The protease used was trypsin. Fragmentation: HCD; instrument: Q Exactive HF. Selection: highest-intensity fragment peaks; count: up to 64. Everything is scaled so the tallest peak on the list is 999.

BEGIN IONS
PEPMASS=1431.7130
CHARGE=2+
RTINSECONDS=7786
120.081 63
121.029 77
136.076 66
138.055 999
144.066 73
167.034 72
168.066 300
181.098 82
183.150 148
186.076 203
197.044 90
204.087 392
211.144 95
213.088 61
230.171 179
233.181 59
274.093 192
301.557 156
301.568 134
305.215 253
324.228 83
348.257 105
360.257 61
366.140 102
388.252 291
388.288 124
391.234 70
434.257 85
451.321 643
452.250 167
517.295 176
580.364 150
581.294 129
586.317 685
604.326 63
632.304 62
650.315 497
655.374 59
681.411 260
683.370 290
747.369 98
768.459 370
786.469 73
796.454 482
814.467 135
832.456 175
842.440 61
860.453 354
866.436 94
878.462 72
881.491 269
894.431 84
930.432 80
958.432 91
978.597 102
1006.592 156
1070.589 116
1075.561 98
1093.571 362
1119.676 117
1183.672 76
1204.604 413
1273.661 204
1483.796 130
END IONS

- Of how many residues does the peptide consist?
  19 residues long.

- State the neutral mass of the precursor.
  2861.411 Da, where the mass equals 2 times (m/z − 1.00728).

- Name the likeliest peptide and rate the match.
  * [+304.2071]-M[+15.9949]ES[+79.9663]PIPILPLPT[+79.9663]PDAETEK[+304.2071] (99%)

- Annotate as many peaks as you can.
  {"cleaved tag": 305.215, "internal-IPI": 324.228, "y1": 451.321, "b1": 452.250, "b2-CH4SO": 517.295, "y2": 580.364, "b2": 581.294, "b3-H3PO4": 650.315, "y3": 681.411, "b4-H3PO4": 747.369, "b5-H3PO4": 860.453, "y5": 881.491, "b5-CH4SO": 894.431, "a5": 930.432, "b5": 958.432, "b7-H3PO4": 1070.589, "y7-H2O": 1075.561, "y7": 1093.571, "b8-H3PO4": 1183.672, "y9-H3PO4": 1273.661, "y11-H3PO4": 1483.796}

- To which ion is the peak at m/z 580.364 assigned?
  Ion y2 is the peak at m/z 580.364: the last 2 residues (EK), charge 1+.

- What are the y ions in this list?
  y1, y2, y3, y5 and y7.